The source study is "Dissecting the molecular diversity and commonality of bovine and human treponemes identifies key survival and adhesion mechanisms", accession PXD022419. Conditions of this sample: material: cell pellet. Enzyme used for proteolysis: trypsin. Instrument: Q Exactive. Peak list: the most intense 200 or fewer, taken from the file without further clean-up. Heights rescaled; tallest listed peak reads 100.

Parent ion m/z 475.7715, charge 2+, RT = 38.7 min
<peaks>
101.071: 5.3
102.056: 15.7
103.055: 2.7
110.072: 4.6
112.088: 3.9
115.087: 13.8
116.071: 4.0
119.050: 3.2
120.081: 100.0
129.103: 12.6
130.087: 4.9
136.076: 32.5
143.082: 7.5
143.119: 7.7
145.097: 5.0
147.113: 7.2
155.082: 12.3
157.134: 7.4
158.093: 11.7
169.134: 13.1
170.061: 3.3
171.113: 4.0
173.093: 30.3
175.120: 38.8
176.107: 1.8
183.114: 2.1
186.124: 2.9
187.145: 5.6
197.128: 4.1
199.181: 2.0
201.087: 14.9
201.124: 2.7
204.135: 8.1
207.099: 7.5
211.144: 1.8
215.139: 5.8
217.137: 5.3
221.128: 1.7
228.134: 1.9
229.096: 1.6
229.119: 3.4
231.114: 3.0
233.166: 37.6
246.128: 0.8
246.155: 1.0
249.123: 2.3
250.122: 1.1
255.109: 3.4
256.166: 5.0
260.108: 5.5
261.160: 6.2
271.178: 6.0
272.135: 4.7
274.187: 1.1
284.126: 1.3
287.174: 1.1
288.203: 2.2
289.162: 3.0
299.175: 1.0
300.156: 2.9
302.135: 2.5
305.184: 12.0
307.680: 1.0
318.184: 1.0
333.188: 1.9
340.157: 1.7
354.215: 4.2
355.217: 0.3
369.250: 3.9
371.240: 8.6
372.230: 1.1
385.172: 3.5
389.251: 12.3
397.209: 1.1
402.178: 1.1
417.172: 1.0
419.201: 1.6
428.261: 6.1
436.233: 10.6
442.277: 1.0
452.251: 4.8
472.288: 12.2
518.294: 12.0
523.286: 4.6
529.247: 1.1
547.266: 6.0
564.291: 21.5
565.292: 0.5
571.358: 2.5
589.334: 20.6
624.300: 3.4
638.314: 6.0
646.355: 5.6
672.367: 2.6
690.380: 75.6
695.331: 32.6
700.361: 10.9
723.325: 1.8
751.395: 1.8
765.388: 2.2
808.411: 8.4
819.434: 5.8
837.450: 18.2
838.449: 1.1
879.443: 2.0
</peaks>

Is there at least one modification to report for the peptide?
No reportable modification.

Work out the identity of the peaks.
| m/z | ion |
|---|---|
| 175.120 | y1 +R |
| 288.203 | y2 +I |
| 389.251 | y3 +T |
| 518.294 | y4 +E |
| 589.334 | y5 +A |
| 690.380 | y6 +T |
| 837.450 | y7 +F |
| 261.160 | b2 +LF |
| 158.093 | y1-NH3 |
| 271.178 | y2-NH3 |
| 371.240 | y3-H2O |
| 672.367 | y6-H2O |
| 819.434 | y7-H2O |
| 233.166 | a2 |
| 145.097 | internal-TA-CO |
| 155.082 | internal-TA-H2O |
| 173.093 | internal-TA |
| 187.145 | internal-TI-CO |
| 197.128 | internal-TI-H2O |
| 215.139 | internal-TI |
| 221.128 | internal-FT-CO |
| 231.114 | internal-FT-H2O |
| 249.123 | internal-FT |
| 284.126 | internal-TAE-H2O |
| 302.135 | internal-TAE |
| 102.056 | imm(E) |
| 112.088 | imm(R-NH3) |
| 120.081 | imm(F) |
| 838.449 | y7 M+1 |

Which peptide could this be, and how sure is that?
LFTAETIR 0.99
Likely interfering peptide: AELDAFTGK (2+, m/z 476.24): y1 147.113, b2 201.087, y2 204.135, y3 305.184, y4 452.251, y5 523.286, y6 638.314